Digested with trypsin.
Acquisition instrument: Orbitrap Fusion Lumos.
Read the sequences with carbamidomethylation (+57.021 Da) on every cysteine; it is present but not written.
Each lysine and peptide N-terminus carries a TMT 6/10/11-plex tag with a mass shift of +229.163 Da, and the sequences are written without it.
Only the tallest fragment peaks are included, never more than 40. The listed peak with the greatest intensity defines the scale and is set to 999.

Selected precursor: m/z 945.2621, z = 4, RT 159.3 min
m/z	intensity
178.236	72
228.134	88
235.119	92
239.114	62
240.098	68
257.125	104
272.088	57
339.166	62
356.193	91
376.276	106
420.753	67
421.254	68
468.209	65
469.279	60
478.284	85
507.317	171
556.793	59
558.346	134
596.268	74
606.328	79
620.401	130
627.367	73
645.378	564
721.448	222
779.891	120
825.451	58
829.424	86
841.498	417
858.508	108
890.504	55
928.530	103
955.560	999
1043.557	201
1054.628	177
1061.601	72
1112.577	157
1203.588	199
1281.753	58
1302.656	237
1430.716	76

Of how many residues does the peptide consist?
The peptide has 29 residues.

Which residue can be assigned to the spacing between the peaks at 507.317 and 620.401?
A difference of 113.084 is observed; it matches leucine or isoleucine (L/I), residue mass 113.084.

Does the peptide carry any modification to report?
None to report.

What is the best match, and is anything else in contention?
{"TNLSPVSDCVQQVVELLQEQNIVPHTIMK": "confident, 99%"}

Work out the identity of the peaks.
y6+ 955.560; b4+ 645.378; b6+ 841.498; b10+ 1302.656; y4+ 721.448; b8+ 1043.557; b9+ 1203.588; y7+ 1054.628; y2+ 507.317; b3+ 558.346; y3+ 620.401; y5+ 858.508; y1+ 376.276; internal QQ 257.125; b7+ 928.530; internal PH 235.119; internal VQQ 356.193; internal NL 228.134; y6++ 478.284; b11+ 1430.716; b4-H2O+ 627.367; y5-H2O++ M+1 421.254; y5-H2O++ 420.753; internal HT 239.114; y6-H2O++ 469.279; y9+ 1281.753; y12-NH3++ 825.451; y13++ 890.504

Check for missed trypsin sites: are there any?
No missed cleavages.